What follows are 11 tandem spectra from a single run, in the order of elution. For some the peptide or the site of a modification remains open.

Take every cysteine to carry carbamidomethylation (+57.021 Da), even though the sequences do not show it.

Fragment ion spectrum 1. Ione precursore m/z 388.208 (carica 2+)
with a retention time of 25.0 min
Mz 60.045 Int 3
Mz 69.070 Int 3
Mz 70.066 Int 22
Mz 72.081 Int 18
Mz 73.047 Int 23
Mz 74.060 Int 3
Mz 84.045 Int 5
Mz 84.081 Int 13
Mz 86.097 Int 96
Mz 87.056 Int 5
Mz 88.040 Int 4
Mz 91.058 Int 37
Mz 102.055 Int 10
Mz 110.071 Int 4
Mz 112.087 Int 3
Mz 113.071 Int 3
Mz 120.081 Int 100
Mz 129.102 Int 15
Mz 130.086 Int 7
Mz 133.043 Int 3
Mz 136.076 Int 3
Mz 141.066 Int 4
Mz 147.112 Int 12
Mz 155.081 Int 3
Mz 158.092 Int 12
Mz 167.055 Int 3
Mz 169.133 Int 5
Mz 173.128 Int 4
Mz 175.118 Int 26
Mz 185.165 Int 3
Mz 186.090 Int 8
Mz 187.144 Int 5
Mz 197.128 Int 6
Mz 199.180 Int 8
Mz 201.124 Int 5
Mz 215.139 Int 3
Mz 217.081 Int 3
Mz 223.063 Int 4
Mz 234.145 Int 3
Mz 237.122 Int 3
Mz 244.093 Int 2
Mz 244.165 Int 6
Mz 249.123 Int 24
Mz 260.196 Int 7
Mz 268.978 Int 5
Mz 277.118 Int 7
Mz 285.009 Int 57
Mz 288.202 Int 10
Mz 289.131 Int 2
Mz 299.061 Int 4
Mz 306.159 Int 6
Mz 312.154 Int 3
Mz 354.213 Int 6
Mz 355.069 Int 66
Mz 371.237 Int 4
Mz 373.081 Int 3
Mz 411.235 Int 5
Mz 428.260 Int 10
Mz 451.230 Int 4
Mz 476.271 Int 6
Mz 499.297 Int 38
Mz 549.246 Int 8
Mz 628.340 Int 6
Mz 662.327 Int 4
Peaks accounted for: 70.066 (immonium P), 72.081 (immonium V), 84.045 (immonium E-H2O), 102.055 (immonium E), 112.087 (immonium R-NH3), 120.081 (immonium F), 158.092 (y1-NH3), 175.118 (y1), 249.123 (a2), 277.118 (b2), 306.159 (y6-NH3²⁺), 354.213 (y3-NH3), 371.237 (y3), 411.235 (y4-NH3), 428.260 (y4), 499.297 (y5), 628.340 (y6)
Peptide call: FEAGPVR (very high, 99%)
Calculated monoisotopic mass: 774.4024 Da; Cleavages seen: 5 of 6; Species: Schistosoma mansoni; Observed mass: 774.401 Da

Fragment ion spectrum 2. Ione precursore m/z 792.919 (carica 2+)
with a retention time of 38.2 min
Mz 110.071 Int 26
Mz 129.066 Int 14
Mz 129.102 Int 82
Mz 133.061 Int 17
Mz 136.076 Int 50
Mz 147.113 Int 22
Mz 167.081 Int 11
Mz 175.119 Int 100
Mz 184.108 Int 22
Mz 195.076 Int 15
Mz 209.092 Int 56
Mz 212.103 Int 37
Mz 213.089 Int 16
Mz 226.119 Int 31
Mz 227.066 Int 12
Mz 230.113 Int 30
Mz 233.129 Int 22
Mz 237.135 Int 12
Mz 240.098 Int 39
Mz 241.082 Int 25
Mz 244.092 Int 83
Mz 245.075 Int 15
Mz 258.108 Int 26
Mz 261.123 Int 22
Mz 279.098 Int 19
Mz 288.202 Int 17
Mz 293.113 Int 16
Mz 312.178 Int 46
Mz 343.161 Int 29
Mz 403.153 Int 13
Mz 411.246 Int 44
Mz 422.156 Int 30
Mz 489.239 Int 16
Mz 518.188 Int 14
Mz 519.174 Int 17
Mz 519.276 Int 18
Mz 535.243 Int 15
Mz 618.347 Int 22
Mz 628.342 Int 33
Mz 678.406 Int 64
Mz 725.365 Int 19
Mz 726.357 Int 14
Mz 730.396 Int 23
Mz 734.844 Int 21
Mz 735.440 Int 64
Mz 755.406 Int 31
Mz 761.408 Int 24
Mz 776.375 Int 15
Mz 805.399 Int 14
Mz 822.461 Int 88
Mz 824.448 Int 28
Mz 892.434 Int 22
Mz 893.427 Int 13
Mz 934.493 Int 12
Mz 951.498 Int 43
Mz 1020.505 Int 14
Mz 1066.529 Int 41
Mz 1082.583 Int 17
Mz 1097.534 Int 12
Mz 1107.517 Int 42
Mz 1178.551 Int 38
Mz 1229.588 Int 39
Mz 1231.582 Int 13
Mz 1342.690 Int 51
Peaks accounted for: 110.071 (immonium H), 129.102 (y1-H2O), 136.076 (immonium Y), 147.113 (y1), 226.119 (b2-NH3), 519.276 (y5), 618.347 (y6), 755.406 (y7), 1082.583 (y10), 1342.690 (y12)
Peptide call: NKPYVEVHVGSEVK (high, 90%)
Calculated monoisotopic mass: 1583.8308 Da; Cleavages seen: 6 of 13; Species: Schistosoma mansoni; Observed mass: 1583.823 Da

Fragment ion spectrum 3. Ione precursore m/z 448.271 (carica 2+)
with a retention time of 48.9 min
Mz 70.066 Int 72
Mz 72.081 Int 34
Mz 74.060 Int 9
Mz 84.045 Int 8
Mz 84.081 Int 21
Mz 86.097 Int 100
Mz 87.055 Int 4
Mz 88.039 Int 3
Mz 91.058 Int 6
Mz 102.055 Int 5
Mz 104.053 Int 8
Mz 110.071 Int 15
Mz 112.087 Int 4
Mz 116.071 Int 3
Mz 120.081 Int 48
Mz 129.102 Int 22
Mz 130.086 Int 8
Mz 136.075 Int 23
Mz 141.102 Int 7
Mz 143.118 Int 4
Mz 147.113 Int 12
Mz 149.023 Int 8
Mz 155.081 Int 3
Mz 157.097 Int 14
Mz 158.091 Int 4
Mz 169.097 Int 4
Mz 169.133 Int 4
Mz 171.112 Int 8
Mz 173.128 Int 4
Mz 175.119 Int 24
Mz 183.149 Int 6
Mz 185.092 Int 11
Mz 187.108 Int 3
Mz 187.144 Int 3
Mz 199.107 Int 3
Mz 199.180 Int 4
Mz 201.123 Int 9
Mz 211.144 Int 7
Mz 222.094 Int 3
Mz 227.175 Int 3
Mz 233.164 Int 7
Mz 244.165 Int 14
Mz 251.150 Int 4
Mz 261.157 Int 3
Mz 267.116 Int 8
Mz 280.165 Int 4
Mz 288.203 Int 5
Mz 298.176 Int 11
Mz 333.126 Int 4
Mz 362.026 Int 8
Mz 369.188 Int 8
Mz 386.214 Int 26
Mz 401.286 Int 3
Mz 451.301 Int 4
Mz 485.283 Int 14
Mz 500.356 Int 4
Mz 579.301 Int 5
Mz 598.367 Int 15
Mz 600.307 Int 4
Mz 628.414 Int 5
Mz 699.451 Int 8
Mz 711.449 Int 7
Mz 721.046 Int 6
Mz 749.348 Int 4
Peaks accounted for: 70.066 (immonium P), 72.081 (immonium V), 86.097 (immonium L/I), 112.087 (immonium R-NH3), 155.081 (int. PG), 157.097 (a2), 158.091 (y1-NH3), 175.119 (y1), 183.149 (int. PL-CO), 185.092 (b2), 199.180 (int. LL-CO), 211.144 (int. PL), 227.175 (int. LL), 280.165 (b3-H2O), 298.176 (b3), 369.188 (y4-NH3), 386.214 (y4), 485.283 (y5), 598.367 (y6), 711.449 (y7)
Peptide call: SPLLVPGGR (very high, 99%)
Calculated monoisotopic mass: 894.5287 Da; Cleavages seen: 5 of 8; Species: Schistosoma mansoni; Observed mass: 894.527 Da

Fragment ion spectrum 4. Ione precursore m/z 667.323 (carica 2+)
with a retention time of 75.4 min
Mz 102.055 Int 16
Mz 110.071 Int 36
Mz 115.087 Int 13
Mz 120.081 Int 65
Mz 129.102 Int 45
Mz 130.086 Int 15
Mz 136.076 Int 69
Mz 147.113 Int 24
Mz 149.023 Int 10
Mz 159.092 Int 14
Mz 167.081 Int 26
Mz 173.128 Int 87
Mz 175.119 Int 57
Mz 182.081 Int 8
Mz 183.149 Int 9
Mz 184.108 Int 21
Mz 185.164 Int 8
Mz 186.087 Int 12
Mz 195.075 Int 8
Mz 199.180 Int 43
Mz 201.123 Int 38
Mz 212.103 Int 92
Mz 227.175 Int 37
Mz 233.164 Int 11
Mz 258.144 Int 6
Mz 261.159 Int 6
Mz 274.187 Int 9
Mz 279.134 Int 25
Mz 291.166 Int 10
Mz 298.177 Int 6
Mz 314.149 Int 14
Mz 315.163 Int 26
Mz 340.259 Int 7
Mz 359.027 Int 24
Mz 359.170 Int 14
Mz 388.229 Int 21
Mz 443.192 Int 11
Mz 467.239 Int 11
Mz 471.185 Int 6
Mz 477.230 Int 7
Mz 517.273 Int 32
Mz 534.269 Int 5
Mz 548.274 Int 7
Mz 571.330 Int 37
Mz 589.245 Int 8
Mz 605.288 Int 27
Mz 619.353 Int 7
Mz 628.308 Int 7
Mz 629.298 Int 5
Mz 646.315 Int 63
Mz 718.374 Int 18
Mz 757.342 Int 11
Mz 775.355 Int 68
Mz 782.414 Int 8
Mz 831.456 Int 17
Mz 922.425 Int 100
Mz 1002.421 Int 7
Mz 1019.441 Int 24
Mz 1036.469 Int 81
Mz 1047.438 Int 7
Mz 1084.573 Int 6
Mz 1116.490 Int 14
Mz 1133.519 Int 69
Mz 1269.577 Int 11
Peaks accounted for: 102.055 (immonium E), 120.081 (immonium F), 173.128 (a2), 175.119 (y1), 184.108 (int. PN-CO), 201.123 (b2), 212.103 (int. PN), 274.187 (y2), 298.177 (b3), 359.170 (int. PNF), 388.229 (y3), 517.273 (y4), 628.308 (y5-H2O), 646.315 (y5), 757.342 (y6-H2O), 775.355 (y6), 922.425 (y7), 1019.441 (y8-NH3), 1036.469 (y8), 1116.490 (y9-NH3), 1133.519 (y9)
Peptide call: SLPNFEEENVR (very high, 99%)
Calculated monoisotopic mass: 1332.6310 Da; Cleavages seen: 9 of 10; Species: Schistosoma mansoni; Observed mass: 1332.631 Da

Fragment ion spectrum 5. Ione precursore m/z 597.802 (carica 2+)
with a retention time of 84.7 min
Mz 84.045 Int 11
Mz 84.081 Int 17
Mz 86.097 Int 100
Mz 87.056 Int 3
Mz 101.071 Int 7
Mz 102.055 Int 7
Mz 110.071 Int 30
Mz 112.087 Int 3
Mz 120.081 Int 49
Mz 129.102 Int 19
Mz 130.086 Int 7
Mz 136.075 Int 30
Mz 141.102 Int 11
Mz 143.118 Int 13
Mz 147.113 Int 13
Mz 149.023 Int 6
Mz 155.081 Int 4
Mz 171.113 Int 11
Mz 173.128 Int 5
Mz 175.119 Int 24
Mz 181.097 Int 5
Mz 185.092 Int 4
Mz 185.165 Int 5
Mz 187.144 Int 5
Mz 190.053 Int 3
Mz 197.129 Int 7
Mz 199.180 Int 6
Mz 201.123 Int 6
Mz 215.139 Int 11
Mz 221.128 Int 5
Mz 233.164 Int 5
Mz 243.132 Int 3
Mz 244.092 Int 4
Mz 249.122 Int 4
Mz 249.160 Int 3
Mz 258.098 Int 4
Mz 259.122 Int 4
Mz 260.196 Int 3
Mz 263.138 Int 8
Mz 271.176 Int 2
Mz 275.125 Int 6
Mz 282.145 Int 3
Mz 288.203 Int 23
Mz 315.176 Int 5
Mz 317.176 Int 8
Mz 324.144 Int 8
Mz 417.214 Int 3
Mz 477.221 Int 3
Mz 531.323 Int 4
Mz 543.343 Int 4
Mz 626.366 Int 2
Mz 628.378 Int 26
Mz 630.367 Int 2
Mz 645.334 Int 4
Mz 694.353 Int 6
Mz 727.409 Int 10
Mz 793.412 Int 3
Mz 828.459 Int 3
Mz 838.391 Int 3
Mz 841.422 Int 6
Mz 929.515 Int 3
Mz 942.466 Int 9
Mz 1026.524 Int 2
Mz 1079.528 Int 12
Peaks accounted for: 86.097 (immonium L/I), 112.087 (immonium R-NH3), 120.081 (immonium F), 175.119 (y1), 221.128 (a2), 249.122 (b2), 271.176 (y2-NH3), 288.203 (y2)
Peptide call: TFIVTDDDIR (low, 50%)
Observed mass: 1193.589 Da

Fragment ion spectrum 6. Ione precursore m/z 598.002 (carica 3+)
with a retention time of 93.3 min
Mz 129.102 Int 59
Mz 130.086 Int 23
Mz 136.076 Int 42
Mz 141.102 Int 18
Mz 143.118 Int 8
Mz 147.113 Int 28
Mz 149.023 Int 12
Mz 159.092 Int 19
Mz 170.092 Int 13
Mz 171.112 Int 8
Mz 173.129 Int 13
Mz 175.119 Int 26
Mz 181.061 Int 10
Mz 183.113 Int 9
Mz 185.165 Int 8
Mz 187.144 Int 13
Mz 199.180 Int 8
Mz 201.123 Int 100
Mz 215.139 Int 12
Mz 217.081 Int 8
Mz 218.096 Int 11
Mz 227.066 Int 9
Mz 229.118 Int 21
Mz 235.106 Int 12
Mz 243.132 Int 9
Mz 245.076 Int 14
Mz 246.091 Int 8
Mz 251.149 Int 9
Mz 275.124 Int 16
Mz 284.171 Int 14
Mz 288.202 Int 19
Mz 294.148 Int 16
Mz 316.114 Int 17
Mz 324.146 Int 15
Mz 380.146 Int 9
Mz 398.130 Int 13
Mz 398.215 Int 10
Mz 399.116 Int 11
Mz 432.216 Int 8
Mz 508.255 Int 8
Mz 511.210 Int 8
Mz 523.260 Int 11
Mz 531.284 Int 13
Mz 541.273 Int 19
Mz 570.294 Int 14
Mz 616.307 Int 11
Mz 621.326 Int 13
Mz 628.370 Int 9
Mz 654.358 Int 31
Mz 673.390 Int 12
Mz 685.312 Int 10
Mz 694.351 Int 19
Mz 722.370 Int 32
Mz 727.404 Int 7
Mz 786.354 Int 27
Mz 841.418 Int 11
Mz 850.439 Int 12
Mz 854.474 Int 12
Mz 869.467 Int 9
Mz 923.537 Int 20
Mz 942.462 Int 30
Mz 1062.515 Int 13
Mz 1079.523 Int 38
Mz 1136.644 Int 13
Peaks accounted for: 129.102 (y1-H2O), 130.086 (y1-NH3), 147.113 (y1), 673.390 (y6), 727.404 (b7), 869.467 (b9), 923.537 (y8), 1136.644 (y11)
Peptide call: KLDEAVAAAHLEQLGVK (high, 90%)
Calculated monoisotopic mass: 1790.9890 Da; Cleavages seen: 5 of 16; Species: Schistosoma mansoni; Observed mass: 1790.984 Da

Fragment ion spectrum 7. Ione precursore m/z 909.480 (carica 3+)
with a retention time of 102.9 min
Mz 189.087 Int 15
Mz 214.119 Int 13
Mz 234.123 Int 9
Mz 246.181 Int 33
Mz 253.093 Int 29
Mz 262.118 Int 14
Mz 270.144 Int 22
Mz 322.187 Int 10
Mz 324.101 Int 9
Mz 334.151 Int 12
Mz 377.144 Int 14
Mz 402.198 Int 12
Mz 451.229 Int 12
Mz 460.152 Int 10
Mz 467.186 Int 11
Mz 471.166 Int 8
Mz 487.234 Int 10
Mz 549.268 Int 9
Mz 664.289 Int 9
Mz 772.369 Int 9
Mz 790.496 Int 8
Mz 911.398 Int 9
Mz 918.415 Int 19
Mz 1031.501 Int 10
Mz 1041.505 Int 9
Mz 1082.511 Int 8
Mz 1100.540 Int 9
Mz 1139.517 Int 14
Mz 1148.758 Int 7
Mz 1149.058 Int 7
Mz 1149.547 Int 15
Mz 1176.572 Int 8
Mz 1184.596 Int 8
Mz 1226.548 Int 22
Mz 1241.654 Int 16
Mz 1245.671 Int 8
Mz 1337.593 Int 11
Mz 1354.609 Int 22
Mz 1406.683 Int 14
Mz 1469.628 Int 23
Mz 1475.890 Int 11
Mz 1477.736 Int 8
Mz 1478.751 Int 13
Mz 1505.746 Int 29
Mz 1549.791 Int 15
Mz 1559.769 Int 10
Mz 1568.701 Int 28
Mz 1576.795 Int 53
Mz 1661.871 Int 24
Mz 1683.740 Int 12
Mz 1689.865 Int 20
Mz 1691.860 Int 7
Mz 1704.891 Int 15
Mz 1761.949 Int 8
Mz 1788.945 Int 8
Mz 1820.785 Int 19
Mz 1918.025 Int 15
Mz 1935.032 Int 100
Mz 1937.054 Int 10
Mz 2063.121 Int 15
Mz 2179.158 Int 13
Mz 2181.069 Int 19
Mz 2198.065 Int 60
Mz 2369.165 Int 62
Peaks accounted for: 189.087 (b2), 246.181 (y2), 270.144 (b3-H2O), 377.144 (int. NFD), 402.198 (b4), 460.152 (int. PSCD), 549.268 (b5), 664.289 (b6), 1148.758 (y11), 1149.058 (b21²⁺), 1184.596 (b22²⁺), 1475.890 (y14), 1918.025 (y18-NH3), 1935.032 (y18), 2063.121 (y19), 2181.069 (b20-NH3), 2198.065 (b20)
Peptide call: TSVNFDKPSCDVNNPRPVIGVAIVK (high, 90%)
Calculated monoisotopic mass: 2725.4221 Da; Cleavages seen: 11 of 24; Observed mass: 2725.418 Da

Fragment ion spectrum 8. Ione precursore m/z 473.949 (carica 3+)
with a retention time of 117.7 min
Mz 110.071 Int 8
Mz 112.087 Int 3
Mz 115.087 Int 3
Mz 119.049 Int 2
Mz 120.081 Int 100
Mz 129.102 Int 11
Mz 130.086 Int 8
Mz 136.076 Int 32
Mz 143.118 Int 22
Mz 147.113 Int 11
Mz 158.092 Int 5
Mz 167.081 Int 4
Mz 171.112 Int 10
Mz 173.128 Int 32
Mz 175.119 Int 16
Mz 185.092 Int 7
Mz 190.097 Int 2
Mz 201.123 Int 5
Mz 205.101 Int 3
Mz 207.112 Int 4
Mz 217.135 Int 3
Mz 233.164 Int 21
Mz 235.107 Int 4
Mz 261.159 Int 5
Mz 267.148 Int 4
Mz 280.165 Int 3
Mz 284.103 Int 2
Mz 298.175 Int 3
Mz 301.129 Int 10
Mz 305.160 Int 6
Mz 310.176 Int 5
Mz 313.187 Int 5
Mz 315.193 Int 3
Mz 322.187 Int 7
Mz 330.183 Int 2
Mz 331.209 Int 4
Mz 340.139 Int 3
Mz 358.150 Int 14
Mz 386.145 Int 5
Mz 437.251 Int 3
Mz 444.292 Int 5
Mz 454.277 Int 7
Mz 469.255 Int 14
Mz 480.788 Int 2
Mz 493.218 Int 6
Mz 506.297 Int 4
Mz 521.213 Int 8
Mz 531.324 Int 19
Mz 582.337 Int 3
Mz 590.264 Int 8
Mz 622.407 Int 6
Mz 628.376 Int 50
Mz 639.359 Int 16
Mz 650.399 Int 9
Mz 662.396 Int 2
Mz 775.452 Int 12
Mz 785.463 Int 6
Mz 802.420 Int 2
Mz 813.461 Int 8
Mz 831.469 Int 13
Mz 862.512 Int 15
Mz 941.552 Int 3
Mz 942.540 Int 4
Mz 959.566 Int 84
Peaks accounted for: 112.087 (immonium R-NH3), 120.081 (immonium F), 129.102 (y1-H2O), 130.086 (y1-NH3), 136.076 (immonium Y), 147.113 (y1), 167.081 (int. PS-H2O), 173.128 (int. SI-CO), 185.092 (int. PS), 201.123 (int. SI), 207.112 (int. FS-CO), 233.164 (a2), 235.107 (int. FS), 261.159 (b2), 280.165 (int. SIP-H2O), 298.175 (int. SIP), 310.176 (y2), 330.183 (b3-H2O), 454.277 (int. PSLR), 506.297 (y4), 650.399 (int. PSLRPV), 662.396 (y5), 862.512 (y7), 941.552 (y8-H2O), 942.540 (y8-NH3), 959.566 (y8)
Peptide call: LFSIPSLRPVYK (very high, 99%)
Calculated monoisotopic mass: 1418.8286 Da; Cleavages seen: 7 of 11; Species: Schistosoma mansoni; Observed mass: 1418.825 Da

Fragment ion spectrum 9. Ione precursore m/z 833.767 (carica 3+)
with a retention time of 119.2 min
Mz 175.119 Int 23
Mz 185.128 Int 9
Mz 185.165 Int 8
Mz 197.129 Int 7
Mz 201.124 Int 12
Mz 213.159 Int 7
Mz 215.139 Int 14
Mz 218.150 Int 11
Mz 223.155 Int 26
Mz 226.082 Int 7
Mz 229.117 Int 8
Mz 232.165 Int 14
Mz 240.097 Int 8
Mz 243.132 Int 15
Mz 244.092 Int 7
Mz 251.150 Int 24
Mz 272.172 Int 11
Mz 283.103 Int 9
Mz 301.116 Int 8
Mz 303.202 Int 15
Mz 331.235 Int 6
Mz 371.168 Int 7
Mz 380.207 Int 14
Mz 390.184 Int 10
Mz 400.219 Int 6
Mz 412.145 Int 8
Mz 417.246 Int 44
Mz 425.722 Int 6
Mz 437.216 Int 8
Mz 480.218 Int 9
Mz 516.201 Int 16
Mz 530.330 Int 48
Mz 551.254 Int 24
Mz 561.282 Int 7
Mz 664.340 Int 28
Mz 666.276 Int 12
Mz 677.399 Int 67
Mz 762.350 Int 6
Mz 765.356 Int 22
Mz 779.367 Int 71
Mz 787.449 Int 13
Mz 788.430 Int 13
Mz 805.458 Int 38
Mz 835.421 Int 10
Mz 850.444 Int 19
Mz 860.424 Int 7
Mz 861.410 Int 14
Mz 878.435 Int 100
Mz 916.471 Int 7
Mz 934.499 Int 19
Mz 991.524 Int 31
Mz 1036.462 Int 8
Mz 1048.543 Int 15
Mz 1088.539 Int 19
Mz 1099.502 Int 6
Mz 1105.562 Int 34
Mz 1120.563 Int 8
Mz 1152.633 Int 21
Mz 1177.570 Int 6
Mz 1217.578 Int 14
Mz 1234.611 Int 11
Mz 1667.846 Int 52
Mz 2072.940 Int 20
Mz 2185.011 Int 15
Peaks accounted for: 201.124 (y2-NH3), 218.150 (y2), 223.155 (a2), 251.150 (b2), 331.235 (y3), 380.207 (b3-H2O), 561.282 (b4), 1099.502 (b9)
Peptide call: HLFYHADTNKDGLLTEAEIIAK (low, 60%)
Observed mass: 2498.279 Da

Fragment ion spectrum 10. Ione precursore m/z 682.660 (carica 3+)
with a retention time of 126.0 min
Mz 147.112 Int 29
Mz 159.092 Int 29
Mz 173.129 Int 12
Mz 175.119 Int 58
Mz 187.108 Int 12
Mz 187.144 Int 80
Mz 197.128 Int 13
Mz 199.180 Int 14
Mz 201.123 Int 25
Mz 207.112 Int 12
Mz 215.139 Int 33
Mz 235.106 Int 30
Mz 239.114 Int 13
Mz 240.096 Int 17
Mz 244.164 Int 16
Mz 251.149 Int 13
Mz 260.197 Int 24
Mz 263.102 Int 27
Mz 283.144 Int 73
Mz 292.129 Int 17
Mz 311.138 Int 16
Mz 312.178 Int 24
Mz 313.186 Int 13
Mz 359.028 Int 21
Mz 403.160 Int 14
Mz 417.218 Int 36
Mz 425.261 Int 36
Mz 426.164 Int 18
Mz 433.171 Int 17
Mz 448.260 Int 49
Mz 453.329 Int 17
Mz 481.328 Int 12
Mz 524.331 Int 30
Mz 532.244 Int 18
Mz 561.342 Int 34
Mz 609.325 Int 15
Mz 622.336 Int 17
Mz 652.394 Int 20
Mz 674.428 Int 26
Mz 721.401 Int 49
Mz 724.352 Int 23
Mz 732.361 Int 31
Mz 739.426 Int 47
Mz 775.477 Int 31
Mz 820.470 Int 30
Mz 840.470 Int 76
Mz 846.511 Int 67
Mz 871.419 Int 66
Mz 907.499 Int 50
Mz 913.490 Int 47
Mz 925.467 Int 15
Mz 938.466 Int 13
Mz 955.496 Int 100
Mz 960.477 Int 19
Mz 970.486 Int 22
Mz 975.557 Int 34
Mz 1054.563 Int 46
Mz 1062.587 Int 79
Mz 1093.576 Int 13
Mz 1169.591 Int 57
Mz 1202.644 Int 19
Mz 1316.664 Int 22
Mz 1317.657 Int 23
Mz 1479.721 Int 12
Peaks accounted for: 175.119 (y1), 283.144 (a2), 311.138 (b2), 312.178 (y2), 425.261 (y3), 426.164 (int. YFD), 524.331 (y4), 652.394 (y5), 739.426 (y6), 840.470 (y7), 938.466 (y8-NH3), 955.496 (y8), 1054.563 (y9), 1169.591 (y10), 1316.664 (y11), 1317.657 (y11 M+1), 1479.721 (y12)
Peptide call: FYQQYFDVDTSQVLHR (very high, 99%)
Calculated monoisotopic mass: 2044.9643 Da; Cleavages seen: 13 of 15; Species: Schistosoma mansoni; Observed mass: 2044.958 Da
Likely co-fragmented peptide: VGM[Oxidation]SEATLLGMLK, 2+, precursor 683.36. Ions: 147.112 (y1), 260.197 (y2), 448.260 (y4), 561.342 (y5), 674.428 (y6), 775.477 (y7), 846.511 (y8), 975.557 (y9), 1062.587 (y10)

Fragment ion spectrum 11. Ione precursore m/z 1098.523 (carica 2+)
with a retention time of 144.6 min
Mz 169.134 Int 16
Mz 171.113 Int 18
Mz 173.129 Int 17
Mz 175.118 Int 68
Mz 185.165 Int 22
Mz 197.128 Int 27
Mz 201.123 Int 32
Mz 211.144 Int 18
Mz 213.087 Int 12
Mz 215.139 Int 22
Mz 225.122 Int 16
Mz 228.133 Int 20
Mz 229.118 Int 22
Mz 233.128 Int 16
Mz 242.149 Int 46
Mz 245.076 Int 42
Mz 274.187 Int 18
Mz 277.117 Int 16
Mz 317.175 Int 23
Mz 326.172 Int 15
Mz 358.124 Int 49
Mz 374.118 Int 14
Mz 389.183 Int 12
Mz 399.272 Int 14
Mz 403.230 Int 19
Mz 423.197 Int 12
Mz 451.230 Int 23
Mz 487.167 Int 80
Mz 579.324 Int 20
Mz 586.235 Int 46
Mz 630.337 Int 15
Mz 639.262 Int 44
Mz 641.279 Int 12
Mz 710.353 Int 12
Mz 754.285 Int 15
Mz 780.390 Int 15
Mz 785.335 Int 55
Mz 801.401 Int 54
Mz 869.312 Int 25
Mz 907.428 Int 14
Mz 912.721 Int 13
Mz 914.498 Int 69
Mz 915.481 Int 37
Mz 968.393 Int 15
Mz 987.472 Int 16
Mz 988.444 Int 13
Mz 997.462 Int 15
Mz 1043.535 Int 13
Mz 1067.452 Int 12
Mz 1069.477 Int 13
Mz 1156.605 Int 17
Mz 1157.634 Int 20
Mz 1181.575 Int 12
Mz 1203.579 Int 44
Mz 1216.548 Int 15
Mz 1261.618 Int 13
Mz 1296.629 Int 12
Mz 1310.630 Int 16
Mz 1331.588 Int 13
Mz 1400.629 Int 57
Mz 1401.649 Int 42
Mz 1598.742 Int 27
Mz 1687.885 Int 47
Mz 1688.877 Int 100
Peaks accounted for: 175.118 (y1), 225.122 (b2-NH3), 242.149 (b2), 1069.477 (y10), 1216.548 (y11), 1331.588 (y12), 1598.742 (y15)
Peptide call: LQIENPGLDFSSADISGNYR (high, 90%)
Calculated monoisotopic mass: 2195.0495 Da; Cleavages seen: 6 of 19; Species: Schistosoma mansoni; Observed mass: 2195.031 Da

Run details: The sample was sourced from Schistosoma mansoni. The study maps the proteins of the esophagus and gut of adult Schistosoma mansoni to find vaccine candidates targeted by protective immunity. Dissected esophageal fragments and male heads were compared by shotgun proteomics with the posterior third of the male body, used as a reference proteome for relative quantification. Conditions of this sample: material: male head; time: adult, 45 days after mouse infection; sex: male. The digesting enzyme was trypsin.